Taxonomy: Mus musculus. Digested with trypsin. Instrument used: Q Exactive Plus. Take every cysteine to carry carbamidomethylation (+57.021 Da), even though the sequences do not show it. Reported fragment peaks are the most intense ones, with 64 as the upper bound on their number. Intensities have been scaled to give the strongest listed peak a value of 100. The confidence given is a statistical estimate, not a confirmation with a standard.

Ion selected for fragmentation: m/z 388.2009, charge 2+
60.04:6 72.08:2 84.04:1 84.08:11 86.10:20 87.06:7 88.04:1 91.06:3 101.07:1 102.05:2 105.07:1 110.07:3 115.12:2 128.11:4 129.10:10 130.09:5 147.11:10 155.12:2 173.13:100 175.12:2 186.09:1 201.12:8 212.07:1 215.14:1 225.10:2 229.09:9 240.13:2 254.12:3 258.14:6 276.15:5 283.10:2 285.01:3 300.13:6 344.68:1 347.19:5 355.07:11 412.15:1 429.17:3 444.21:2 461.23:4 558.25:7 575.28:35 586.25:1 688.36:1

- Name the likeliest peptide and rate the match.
  SINNAEK (prob. 99%)

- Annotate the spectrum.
  60.04 a1, 84.04 imm. E-H2O, 84.08 imm. K-NH3, 86.10 imm. L/I, 87.06 imm. N, 102.05 imm. E, 129.10 y1-H2O, 130.09 y1-NH3, 147.11 y1, 173.13 a2, 186.09 int. NA, 201.12 b2, 229.09 int. NN, 258.14 y2-H2O, 276.15 y2, 344.68 y6(2+), 347.19 y3, 429.17 int. NNAE, 444.21 y4-NH3, 461.23 y4, 558.25 y5-NH3, 575.28 y5, 688.36 y6

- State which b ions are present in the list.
  b2.